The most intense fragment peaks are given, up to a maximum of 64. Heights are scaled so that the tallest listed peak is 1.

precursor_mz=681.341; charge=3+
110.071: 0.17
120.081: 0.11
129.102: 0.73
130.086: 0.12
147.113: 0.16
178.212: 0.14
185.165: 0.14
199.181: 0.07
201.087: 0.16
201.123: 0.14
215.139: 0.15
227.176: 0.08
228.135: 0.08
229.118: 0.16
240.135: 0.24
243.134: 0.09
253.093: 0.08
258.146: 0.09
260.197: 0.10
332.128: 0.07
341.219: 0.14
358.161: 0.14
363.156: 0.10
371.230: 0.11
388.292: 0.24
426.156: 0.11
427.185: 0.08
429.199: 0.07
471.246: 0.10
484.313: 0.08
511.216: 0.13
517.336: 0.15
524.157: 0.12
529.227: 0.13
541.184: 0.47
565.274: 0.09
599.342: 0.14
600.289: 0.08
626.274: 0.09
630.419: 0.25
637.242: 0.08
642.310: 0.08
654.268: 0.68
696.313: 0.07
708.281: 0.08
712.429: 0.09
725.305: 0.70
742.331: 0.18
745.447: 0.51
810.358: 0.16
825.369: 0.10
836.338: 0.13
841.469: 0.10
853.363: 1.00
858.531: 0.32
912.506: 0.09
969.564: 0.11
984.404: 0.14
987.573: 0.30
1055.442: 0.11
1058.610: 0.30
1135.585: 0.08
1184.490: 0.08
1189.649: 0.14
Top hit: [Acetyl]-N[Deamidated]MHDLAQMAEIDLEKIK
How sure: fairly confident
Close rivals: none in contention
Elemental formula: C87H144N22O30S2
Theoretical neutral mass: 2040.9860 Da
Measured neutral mass: 2041.001 Da
Residues whose order the peaks leave open: N1-H3
Explained peaks:
- 110.07: imm H
- 129.10: y1-H2O
- 130.09: y1-NH3
- 147.11: y1
- 201.09: int. AE
- 201.12: int. DL-CO
- 215.14: int. EI-CO
- 229.12: int. DL
- 240.14: int. EK-H2O
- 243.13: int. EI
- 253.09: int. HD
- 258.15: int. EK
- 260.20: y2
- 332.13: int. MAE
- 358.16: int. EID
- 363.16: b6(2+)
- 371.23: int. LEK
- 388.29: y3
- 426.16: b3
- 427.19: b7(2+)
- 429.20: int. AEID
- 471.25: int. EIDL
- 484.31: int. LEKI
- 517.34: y4
- 524.16: b4-NH3
- 541.18: b4
- 626.27: a5
- 630.42: y5
- 637.24: b5-NH3
- 654.27: b5
- 708.28: b6-NH3
- 725.31: b6
- 745.45: y6
- 825.37: a7
- 836.34: b7-NH3
- 853.36: b7
- 858.53: y7
- 969.56: y8-H2O
- 984.40: b8
- 987.57: y8
- 1055.44: b9
- 1058.61: y9
- 1184.49: b10
- 1189.65: y10

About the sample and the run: Taxonomy: Borreliella burgdorferi. Sample details: run type: fraction series; strain: B31-5A4; extract: total proteome, high pH reversed-phase fractionation; fraction: fraction 3.